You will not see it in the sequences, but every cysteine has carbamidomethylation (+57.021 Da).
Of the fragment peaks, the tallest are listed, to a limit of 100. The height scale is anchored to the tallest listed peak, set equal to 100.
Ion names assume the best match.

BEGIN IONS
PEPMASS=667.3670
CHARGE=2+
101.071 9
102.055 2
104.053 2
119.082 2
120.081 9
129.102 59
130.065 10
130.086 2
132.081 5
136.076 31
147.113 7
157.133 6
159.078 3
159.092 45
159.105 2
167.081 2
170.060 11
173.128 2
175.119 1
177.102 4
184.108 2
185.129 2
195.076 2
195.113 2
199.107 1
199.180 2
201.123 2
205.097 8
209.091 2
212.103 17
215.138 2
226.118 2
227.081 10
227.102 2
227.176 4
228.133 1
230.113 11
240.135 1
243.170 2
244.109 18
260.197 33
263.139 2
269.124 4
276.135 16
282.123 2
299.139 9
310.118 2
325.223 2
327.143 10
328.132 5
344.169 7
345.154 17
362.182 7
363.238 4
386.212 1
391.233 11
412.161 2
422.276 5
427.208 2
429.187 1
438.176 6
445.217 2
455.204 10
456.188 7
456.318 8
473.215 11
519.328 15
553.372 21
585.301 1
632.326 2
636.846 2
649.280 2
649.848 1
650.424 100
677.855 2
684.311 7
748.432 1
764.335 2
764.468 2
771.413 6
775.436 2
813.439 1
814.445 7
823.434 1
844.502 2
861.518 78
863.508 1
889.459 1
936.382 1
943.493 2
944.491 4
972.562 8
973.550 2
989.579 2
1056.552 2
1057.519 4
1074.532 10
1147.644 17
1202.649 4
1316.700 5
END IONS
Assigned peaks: imm(Q) 101.071 | int GT 159.078 | imm(W) 159.092 | int PN-CO 184.108 | int PP 195.113 | int PN 212.103 | int QP 226.118 | int TQ 230.113 | y2-NH3 243.170 | b2 244.109 | y2 260.197 | int PVK 325.223 | b3-H2O 327.143 | b3 345.154 | int PPPV 391.233 | int PPVK 422.276 | a4 445.217 | b4-H2O 455.204 | b4-NH3 456.188 | y4 456.318 | b4 473.215 | int PPPVK 519.328 | y5 553.372 | y6 650.424 | b6 684.311 | b7-NH3 764.335 | y7 764.468 | y8-NH3 844.502 | y8 861.518 | y9-NH3 972.562 | y9 989.579 | b10-NH3 1057.519 | b10 1074.532 | y11 1147.644
Assignment: WGTQPNPPPVKL, very high, 99%
Elemental formula: C63H96N16O16 | Theoretical neutral mass: 1332.7190 Da | Precursor error: +0.3 ppm | Bond coverage: 9 of 11 | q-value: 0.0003 | From protein: glutathione transferase (NEMVEDRAFT_v1g226731, A7S182) | Residues the ladder does not order: P9-V10, K11-L12

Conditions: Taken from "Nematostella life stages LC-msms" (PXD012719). The sample was taken from Nematostella vectensis. Proteins were proteolysed with trypsin. Acquired on Q Exactive. Fragments with a clear isotope pattern were recalculated as singly charged ions.